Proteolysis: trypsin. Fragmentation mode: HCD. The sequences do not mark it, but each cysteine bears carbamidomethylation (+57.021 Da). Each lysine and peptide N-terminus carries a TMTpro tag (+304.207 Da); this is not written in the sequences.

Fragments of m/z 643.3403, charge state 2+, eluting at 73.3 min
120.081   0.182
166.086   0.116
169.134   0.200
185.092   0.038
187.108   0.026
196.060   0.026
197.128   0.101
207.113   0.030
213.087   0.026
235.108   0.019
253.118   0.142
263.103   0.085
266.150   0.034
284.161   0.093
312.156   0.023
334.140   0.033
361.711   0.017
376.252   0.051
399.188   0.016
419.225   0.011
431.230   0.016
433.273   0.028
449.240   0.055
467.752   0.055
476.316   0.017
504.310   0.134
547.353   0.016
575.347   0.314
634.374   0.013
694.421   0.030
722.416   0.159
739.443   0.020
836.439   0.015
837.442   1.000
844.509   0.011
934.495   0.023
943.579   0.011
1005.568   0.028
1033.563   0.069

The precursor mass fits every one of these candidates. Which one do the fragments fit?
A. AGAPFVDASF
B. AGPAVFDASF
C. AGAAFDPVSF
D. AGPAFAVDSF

Answer: C

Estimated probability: 99%
Peaks accounted for:
y1 +F 166.086
y2 +S 253.118
y4 +PV 449.240
b1 +A 376.252
b2 +G 433.273
b3 +A 504.310
b4 +A 575.347
b5 +F 722.416
b6 +D 837.442
b7 +P 934.495
b8 +V 1033.563
y2-H2O 235.108
y4-H2O 431.230
a3 476.316
a4 547.353
a5 694.421
a8 1005.568
internal-PV-CO 169.134
internal-DP-CO 185.092
internal-VS 187.108
internal-PV 197.128
internal-DP 213.087
internal-FD 263.103
internal-PVS-H2O 266.150
internal-PVS 284.161
internal-DPV 312.156
internal-AFD 334.140
internal-DPVS 399.188
imm. F 120.081